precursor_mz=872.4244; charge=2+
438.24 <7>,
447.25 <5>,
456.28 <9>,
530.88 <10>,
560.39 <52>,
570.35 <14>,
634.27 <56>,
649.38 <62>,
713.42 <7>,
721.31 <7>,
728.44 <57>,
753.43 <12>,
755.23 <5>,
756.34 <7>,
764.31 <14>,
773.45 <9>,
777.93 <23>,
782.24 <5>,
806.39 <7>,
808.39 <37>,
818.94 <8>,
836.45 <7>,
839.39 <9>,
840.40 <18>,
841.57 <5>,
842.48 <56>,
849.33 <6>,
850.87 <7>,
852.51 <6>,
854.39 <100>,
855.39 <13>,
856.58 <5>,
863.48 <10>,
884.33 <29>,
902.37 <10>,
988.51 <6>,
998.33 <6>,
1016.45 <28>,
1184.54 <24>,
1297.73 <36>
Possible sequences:
1. [Acetyl]-M[Oxidation]EQPQTENPAPSK[TMT6plex]: firm, 99%
Mods: acetylation on the N-terminus, oxidation on M1 and a TMT 6/10/11-plex tag on K13
Chemical formula: C70[13C]4H119N18[15N]O27S
Precursor mass error: -0.3 ppm
Bonds covered: 7 of 12
Source protein: Ubiquitin carboxyl-terminal hydrolase MINDY-1 (Mindy1, Q76LS9)
Measured neutral mass: 1742.834 Da
Assignments: b3 (447.25) | y3 (560.39) | y10++ (649.38) | y11++ (713.42) | y5 (728.44) | b6-H2O (755.23) | b6-NH3 (756.34) | b6 (773.45) | y12++ (777.93) | y6 (842.48) | prec-H2O++ (863.48) | b7-H2O (884.33) | b7 (902.37) | a8 (988.51) | b8-H2O (998.33) | b8 (1016.45) | b10 (1184.54) | y10 (1297.73)

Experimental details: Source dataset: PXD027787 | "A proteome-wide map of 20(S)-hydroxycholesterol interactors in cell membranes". Derived from Mus musculus. Experimental condition: strain: NIH3T3; material: cell lysate; extract: biotinylated 20(S)-hydroxycholesterol probe pulldown; method: TMT6plex labelling, real-time search. Proteolysis: trypsin. Fragmentation = CID. MS2 resolution: low (0.5 m/z tolerance).